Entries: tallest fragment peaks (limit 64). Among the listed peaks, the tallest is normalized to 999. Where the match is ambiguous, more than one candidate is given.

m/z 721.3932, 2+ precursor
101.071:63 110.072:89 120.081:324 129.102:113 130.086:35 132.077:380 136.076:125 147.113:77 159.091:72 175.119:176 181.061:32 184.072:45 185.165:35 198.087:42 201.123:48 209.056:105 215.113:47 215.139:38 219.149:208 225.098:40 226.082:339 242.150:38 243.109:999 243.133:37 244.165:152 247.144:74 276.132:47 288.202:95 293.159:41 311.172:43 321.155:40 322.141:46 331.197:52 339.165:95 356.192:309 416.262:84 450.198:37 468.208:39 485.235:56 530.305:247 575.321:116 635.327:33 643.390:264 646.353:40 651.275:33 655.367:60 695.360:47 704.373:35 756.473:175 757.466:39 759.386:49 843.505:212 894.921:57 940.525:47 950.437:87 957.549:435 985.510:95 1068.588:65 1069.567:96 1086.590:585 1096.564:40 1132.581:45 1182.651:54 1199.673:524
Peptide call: NQLENSLLNQLR (99%)
Monoisotopic mass: 1440.7685 Da
Error: +2.3 ppm
Cleavages seen: 10 of 11
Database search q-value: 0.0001
Explained peaks: 101.07 -> immonium Q; 175.12 -> y1+; 201.12 -> int(SL); 215.11 -> a2+; 215.14 -> int(LE-CO); 225.10 -> b2-H2O+; 226.08 -> b2-NH3+; 242.15 -> int(QL); 243.11 -> b2+; 243.13 -> int(LE); 288.20 -> y2+; 339.17 -> b3-NH3+; 356.19 -> b3+; 416.26 -> y3+; 468.21 -> b4-NH3+; 485.24 -> b4+; 530.31 -> y4+; 643.39 -> y5+; 655.37 -> y11-H2O++; 756.47 -> y6+; 843.51 -> y7+; 940.53 -> y8-NH3+; 957.55 -> y8+; 1068.59 -> y9-H2O+; 1069.57 -> y9-NH3+; 1086.59 -> y9+; 1182.65 -> y10-NH3+; 1199.67 -> y10+

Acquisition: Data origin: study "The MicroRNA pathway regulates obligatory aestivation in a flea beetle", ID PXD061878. Species: Psylliodes chrysocephalus. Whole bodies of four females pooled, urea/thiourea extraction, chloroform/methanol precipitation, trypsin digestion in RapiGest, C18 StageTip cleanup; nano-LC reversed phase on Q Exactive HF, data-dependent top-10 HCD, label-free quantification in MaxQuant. Experimental condition: material: whole body, adult females (pool of 4). The proteins had been digested by trypsin. Fragmentation used: HCD.